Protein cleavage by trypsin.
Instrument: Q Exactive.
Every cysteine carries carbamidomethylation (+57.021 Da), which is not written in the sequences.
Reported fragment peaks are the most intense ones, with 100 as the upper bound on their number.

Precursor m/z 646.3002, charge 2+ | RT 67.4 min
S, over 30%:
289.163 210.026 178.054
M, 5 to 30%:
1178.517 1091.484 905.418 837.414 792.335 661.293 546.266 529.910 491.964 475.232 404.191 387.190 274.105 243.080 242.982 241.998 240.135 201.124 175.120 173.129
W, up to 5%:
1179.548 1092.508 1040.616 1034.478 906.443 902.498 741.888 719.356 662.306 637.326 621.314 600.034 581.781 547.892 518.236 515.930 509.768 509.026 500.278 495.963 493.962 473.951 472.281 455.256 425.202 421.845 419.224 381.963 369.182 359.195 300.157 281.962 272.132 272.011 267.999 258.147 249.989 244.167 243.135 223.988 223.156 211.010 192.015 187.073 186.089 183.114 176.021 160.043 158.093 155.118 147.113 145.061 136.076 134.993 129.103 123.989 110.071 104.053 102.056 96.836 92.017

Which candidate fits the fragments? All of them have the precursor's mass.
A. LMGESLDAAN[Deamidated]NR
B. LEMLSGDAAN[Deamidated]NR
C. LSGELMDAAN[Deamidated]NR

Choice C (LSGELMDAAN[Deamidated]NR). A count of matched b and y ions gives 8 for A, 8 for B and 14 for C.

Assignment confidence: 0.98
Fragment assignments: 289.163 y2, 792.335 y7, 661.293 y6, 905.418 y8, 546.266 y5, 387.190 b4, 173.129 a2, 274.105 internal SGE, 1091.484 y10, 201.124 b2, 404.191 y3, 1178.517 y11, 175.120 y1, 475.232 y4, 240.135 b3-H2O, 300.157 internal GEL, 359.195 a4, 102.056 imm(E), 369.182 b4-H2O, 472.281 a5, 258.147 b3, 104.053 imm(M), 158.093 y1-NH3, 500.278 b5, 183.114 b2-H2O